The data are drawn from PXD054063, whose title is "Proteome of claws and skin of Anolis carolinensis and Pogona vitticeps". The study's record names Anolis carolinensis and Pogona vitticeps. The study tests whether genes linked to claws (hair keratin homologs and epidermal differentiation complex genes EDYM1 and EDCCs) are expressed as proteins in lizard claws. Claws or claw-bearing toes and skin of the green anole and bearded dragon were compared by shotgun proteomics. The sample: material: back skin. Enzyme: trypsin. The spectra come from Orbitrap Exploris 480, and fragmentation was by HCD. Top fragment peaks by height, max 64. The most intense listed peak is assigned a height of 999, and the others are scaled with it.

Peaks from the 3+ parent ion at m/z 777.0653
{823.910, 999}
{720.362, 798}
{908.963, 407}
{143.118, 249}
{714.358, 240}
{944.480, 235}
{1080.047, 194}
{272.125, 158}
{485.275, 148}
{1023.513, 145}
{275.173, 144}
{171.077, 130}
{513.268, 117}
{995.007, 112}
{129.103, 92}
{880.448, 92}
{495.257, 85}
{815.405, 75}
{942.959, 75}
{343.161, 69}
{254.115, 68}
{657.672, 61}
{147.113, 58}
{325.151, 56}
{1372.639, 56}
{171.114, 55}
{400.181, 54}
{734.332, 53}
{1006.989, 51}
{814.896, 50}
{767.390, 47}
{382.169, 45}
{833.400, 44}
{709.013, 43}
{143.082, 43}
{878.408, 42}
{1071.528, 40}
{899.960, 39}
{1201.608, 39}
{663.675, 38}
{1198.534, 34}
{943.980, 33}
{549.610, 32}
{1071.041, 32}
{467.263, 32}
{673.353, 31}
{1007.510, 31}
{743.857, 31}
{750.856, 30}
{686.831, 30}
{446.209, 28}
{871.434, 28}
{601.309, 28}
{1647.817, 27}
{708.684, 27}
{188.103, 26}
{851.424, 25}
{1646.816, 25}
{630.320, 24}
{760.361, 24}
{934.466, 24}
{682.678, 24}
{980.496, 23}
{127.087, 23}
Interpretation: GLP[Oxidation]GTAGLP[Oxidation]GM[Oxidation]KGHRGFSGLDGAK
Match confidence: fair, 75%
Close rivals: none close
Neutral mass: 2328.174 Da
Ions assigned: 129.103 is y1-H2O, 143.082 is internal P[Oxidation]G-CO, 143.118 is a2, 147.113 is y1, 171.077 is internal P[Oxidation]G, 171.114 is b2, 254.115 is internal P[Oxidation]GT-H2O, 272.125 is internal P[Oxidation]GT, 275.173 is y3, 343.161 is internal P[Oxidation]GTA, 400.181 is internal P[Oxidation]GTAG, 446.209 is internal P[Oxidation]GM[Oxidation]K, 485.275 is y5-H2O, 495.257 is b6-H2O, 513.268 is b6, 601.309 is y12(2+), 630.320 is y7-NH3, 682.678 is y21(3+), 720.362 is y22(3+), 767.390 is y15(2+), 814.896 is y16-H2O(2+), 815.405 is y16-NH3(2+), 823.910 is y16(2+), 851.424 is y9, 871.434 is y17-H2O(2+), 880.448 is y17(2+), 899.960 is y18-H2O(2+), 908.963 is y18(2+), 944.480 is y19(2+), 995.007 is y20(2+), 1023.513 is y21(2+), 1071.041 is y22-H2O(2+), 1071.528 is y22-NH3(2+), 1080.047 is y22(2+), 1201.608 is y12, 1646.816 is y16, 1647.817 is y16 M+1